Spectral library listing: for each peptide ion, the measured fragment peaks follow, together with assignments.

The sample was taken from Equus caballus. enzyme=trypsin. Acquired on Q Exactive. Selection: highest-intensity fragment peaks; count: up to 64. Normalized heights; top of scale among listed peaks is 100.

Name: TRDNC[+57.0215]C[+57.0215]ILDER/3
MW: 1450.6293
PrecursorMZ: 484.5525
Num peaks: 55
102.056 4 immonium E
110.072 20
115.087 2
116.017 21
116.071 5
120.081 13
129.103 14
130.087 7
133.043 35 immonium C(cam)
136.076 10
139.051 4
147.113 9
158.093 5 y1-NH3
159.092 6
170.060 5
175.119 28 y1
178.065 4
187.145 4
209.140 5
214.087 4
217.082 4
241.130 7 b2-NH3
244.117 6 b4^2+
246.128 6
252.631 12
258.157 4 b2
270.114 4
278.628 7
286.151 4 y2-H2O
287.136 6 y2-NH3
301.622 5
304.134 3
304.162 100 y2
304.625 8
310.135 6
313.139 8
324.133 13 b5^2+
332.646 6
336.133 5
373.184 6 b3
419.190 25 y3
459.232 5 a4
487.227 18 b4
504.255 8
532.274 42 y4
556.248 8
619.264 6 a5
645.359 18 y5
647.258 13 b5
664.285 4
716.280 10
779.293 10 a6
805.388 5 y6
807.290 13 b6
892.375 6
ID confidence: 99%

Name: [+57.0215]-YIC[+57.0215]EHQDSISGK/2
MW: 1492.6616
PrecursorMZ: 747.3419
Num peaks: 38
110.072 11 immonium H
129.103 20 y1-H2O
130.087 7 y1-NH3
136.076 2 immonium Y
147.113 12 y1
148.076 12
186.124 3 y2-H2O
193.098 100 a1
204.135 14 y2
261.161 9
274.092 2
291.167 23 y3
306.182 53 a2
334.177 7 b2
381.153 2 int. HQD
418.135 4
427.140 3 int. C[+57.0215]EH
452.732 4
491.284 5 y5
494.207 3 b3
529.298 4
555.199 2 int. C[+57.0215]EHQ
581.256 2
606.311 4 y6
670.227 5
734.368 5 y7
757.257 5
760.309 2 b5
836.450 4
852.331 4
871.426 9 y8
1000.467 4 y9
1003.396 3 b7
1072.416 3 b8-H2O
1090.425 3 b8
1143.480 3 y10-NH3
1160.503 15 y10
1273.584 4 y11
ID confidence: 85%

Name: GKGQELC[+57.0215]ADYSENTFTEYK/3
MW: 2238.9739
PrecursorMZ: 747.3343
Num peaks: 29
101.072 6 immonium Q
102.056 15 immonium E
110.072 16
120.081 16 immonium F
129.103 61 y1-H2O
130.087 15 y1-NH3
133.043 30 immonium C(cam)
136.076 100 immonium Y
141.103 10
147.113 27 y1
175.119 6
197.092 24
217.083 10 int. SE
231.098 9 int. TE
251.103 13 int. YS
282.182 31
310.177 39 y2
347.102 16 int. C[+57.0215]AD
439.219 17 y3
500.246 12 b5
540.269 14 y4
567.314 16
610.848 13
613.331 14 b6
687.335 12 y5
902.418 11 y7
903.429 12
959.428 27 b9
1118.499 14 y9
ID confidence: 99%